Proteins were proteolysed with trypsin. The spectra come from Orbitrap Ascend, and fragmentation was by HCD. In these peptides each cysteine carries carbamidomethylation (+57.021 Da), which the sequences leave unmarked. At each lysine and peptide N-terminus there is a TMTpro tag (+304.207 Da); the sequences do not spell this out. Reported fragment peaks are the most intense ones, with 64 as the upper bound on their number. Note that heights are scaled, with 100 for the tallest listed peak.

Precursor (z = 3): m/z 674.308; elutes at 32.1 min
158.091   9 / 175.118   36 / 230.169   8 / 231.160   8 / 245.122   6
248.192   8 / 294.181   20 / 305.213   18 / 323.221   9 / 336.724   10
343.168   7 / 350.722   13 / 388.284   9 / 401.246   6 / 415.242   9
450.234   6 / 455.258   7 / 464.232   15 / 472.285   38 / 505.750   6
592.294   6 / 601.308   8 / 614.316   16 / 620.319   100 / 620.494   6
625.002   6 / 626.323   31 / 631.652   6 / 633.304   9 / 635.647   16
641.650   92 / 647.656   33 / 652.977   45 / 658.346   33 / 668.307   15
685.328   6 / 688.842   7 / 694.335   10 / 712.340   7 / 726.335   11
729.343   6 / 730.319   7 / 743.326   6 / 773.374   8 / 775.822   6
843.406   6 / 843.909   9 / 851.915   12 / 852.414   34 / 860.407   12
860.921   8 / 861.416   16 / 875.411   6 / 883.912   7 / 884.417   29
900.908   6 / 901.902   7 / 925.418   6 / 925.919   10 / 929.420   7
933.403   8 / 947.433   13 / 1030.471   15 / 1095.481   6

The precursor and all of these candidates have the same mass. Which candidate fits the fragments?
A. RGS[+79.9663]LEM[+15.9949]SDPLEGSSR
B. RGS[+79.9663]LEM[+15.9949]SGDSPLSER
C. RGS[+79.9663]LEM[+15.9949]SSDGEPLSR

C

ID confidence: very strong, 99%
Assignments: y1-NH3 158.091; y1 175.118; b1^2+ 231.160; y2-NH3 245.122; b3-H3PO4^2+ 294.181; tag ion 305.213; b3^2+ 343.168; b4-H3PO4^2+ 350.722; b5-H3PO4^2+ 415.242; y4-NH3 455.258; b5^2+ 464.232; y4 472.285; b9-H3PO4^2+ 633.304; prec-H3PO4^3+ 641.650; prec-CH4SO^3+ 652.977; y6 658.346; prec-H2O^3+ 668.307; b3 685.328; b11-H3PO4^2+ 726.335; y7 773.374; y8 860.407; y9-H2O 929.420; y9 947.433; y10-CH4SO 1030.471